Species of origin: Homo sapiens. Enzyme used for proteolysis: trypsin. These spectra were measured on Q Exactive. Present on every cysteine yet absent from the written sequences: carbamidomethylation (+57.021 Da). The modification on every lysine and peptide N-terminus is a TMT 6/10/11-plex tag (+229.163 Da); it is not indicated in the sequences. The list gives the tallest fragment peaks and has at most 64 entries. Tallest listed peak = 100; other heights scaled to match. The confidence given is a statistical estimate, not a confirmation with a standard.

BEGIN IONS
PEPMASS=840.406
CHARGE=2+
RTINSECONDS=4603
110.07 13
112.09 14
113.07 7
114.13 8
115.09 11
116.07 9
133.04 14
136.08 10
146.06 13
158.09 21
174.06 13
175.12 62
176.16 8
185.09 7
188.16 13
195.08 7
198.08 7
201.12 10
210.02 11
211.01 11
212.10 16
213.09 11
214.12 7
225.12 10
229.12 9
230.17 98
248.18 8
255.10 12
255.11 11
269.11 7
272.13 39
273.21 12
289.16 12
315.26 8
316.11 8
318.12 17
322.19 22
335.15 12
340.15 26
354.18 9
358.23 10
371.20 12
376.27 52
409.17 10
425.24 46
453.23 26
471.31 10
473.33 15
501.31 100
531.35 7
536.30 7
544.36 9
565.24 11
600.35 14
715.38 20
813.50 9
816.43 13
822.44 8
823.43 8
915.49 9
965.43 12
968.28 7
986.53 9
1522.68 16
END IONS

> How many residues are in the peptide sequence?
It contains 13 residues.

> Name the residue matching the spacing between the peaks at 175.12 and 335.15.
The residue mass of cysteine (C) with carbamidomethylation is 160.03, which matches the gap of 160.03.

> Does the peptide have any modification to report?
Yes, it bears deamidation on N5.

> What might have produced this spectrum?
AGLEN[Deamidated]TVAETECR
Conf.: confident

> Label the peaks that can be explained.
230.17 → tag ion
175.12 → y_1
158.09 → y_1-NH3
715.38 → b_5
318.12 → y_2-NH3
600.35 → b_4
112.09 → immonium R-NH3
133.04 → immonium C(cam)
816.43 → b_6
335.15 → y_2
965.43 → y_8
273.21 → a_1
565.24 → y_4
358.23 → b_2
471.31 → b_3
986.53 → b_8

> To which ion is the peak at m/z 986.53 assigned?
mz=986.53; ion=b_8; description=the first 8 residues (AGLENTVA), charge 1+